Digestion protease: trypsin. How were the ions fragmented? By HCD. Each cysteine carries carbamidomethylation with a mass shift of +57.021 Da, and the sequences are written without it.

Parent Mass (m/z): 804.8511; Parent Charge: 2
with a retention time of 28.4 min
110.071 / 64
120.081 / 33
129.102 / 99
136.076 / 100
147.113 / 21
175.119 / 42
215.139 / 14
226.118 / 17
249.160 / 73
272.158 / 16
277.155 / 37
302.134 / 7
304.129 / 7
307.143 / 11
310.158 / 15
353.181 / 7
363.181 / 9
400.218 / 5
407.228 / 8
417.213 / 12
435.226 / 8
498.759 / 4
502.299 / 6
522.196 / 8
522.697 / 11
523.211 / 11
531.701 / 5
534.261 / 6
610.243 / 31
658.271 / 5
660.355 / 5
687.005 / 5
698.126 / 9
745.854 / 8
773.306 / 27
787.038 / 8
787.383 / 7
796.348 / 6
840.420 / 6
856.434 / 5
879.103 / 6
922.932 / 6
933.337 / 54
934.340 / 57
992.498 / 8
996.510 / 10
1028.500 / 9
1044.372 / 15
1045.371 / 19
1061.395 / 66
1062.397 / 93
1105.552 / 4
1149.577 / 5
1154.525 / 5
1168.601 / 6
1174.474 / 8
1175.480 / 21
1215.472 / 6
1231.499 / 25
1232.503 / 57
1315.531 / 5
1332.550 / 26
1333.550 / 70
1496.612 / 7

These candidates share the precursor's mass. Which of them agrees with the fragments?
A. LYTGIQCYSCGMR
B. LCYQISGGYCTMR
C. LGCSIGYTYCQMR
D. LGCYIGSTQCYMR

Selected: A, LYTGIQCYSCGMR. b and y ions matched in the spectrum: 12 for A, 1 for B, 2 for C and 1 for D.

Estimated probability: 0.99
Annotated peaks:
immonium Y	136.076
y1	175.119
a2	249.160
int. TGI	272.158
b2	277.155
y3	363.181
int. TGIQ	400.218
a4	407.228
b4-H2O	417.213
b4	435.226
y8-H2O²⁺	522.196
y4	523.211
y5	610.243
y11-NH3²⁺	658.271
y6	773.306
y7	933.337
y7+i	934.340
y8-NH3	1044.372
y8-NH3+i	1045.371
y8	1061.395
y9	1174.474
y10	1231.499
y11-NH3	1315.531
y11	1332.550